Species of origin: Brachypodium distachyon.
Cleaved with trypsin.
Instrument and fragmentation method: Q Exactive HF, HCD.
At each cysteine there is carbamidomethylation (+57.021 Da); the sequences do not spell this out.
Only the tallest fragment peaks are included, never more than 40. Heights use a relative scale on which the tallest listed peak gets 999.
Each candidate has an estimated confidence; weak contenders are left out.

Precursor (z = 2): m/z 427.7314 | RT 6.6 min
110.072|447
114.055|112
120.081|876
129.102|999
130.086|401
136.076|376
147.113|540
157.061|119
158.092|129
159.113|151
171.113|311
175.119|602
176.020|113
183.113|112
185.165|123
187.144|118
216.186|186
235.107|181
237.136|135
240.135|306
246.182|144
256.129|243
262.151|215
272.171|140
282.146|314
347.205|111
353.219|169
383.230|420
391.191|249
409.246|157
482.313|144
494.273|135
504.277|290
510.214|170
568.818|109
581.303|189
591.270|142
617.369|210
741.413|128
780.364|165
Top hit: [+42.0106]-AMQHVVK
Est. probability: 99%
Modifications: acetylation on the N-terminus
Mass error: +0.3 ppm
Intensity explained: 32%
Cleavages seen: 5 of 6
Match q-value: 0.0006
Protein: Long-chain-fatty-acid--CoA ligase (LOC100838694, I1HQ02)
Position in protein: 2-8
Observed mass: 853.448 Da
Order taken from the database: M2-Q3
Matched peaks:
110.072|447 imm(H)
114.055|112 b1
120.081|876 ?
129.102|999 y1-18
130.086|401 y1-17
136.076|376 ?
147.113|540 y1
157.061|119 ?
158.092|129 ?
159.113|151 ?
171.113|311 ?
175.119|602 ?
176.020|113 ?
183.113|112 ?
185.165|123 ?
187.144|118 ?
216.186|186 ?
235.107|181 ?
237.136|135 ?
240.135|306 ?
246.182|144 y2
256.129|243 ?
262.151|215 ?
272.171|140 ?
282.146|314 ?
347.205|111 ?
353.219|169 ?
383.230|420 ?
391.191|249 ?
409.246|157 ?
482.313|144 y4
494.273|135 ?
504.277|290 ?
510.214|170 b4
568.818|109 ?
581.303|189 ?
591.270|142 b5-18
617.369|210 ?
741.413|128 y6
780.364|165 ?